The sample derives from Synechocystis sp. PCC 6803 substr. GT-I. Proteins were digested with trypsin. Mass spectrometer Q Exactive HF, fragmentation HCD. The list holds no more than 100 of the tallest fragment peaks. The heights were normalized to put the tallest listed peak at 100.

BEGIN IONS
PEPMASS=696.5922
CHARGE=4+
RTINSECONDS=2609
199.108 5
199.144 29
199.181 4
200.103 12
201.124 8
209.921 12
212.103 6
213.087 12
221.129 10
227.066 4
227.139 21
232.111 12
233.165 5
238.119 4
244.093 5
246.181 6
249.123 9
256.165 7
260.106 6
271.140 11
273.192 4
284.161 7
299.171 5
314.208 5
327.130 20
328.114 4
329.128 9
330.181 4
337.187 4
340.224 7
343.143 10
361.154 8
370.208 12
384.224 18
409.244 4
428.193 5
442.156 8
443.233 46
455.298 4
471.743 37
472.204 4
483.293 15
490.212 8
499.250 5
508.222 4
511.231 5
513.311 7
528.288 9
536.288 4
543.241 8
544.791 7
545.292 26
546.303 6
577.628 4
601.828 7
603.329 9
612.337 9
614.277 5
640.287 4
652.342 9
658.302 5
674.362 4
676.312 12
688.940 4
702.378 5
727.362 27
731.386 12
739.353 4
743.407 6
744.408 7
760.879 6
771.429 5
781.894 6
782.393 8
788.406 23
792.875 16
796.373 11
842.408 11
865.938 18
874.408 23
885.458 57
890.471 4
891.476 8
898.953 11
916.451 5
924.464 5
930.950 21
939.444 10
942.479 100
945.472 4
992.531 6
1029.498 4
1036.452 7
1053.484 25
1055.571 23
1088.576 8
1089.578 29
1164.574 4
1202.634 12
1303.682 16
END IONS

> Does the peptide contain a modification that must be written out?
Yes, namely carbamidomethylation on C13.

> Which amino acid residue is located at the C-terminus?
Lysine, written K.

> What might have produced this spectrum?
IAAQVEDPDNPAC[Carbamidomethyl]VTFIGPGGAGHYVK 99%

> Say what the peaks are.
200.103 int(AQ) | 201.124 int(VT) | 212.103 int(NP) | 213.087 int(DP) | 221.129 int(TF-CO) | 232.111 int(C[Carbamidomethyl]V-CO) | 246.181 y2 | 249.123 int(TF) | 256.165 b3 | 260.106 int(C[Carbamidomethyl]V) | 271.140 int(AAQ) | 299.171 int(AQV) | 327.130 int(PDN) | 328.114 int(DPD) | 329.128 int(PAC[Carbamidomethyl]) | 343.143 int(C[Carbamidomethyl]VT-H2O) | 361.154 int(C[Carbamidomethyl]VT) | 370.208 int(AAQV) | 384.224 b4 | 409.244 y3 | 442.156 int(DPDN) | 443.233 y9 2+ | 455.298 a5 | 471.743 y10 2+ | 472.204 int(QVED) | 483.293 b5 | 508.222 int(C[Carbamidomethyl]VTF) | 528.288 y11 2+ | 546.303 y4 | 577.628 y17 3+ | 603.329 y5 | 612.337 b6 | 652.342 y13 2+ | 674.362 y6 | 676.312 int(PAC[Carbamidomethyl]VTF) | 727.362 b7 | 731.386 y7 | 781.894 y15 2+ | 782.393 y15 2+ isotope | 788.406 y8 | 865.938 y17 2+ | 885.458 y9 | 939.444 b9 | 942.479 y10 | 1036.452 b10-NH3 | 1053.484 b10 | 1055.571 y11 | 1202.634 y12 | 1303.682 y13

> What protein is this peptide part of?
6-phosphogluconate dehydrogenase, decarboxylating (gnd, P52208), residues 167 to 193.

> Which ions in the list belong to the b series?
b3, b4, b5, b6, b7, b9 and b10.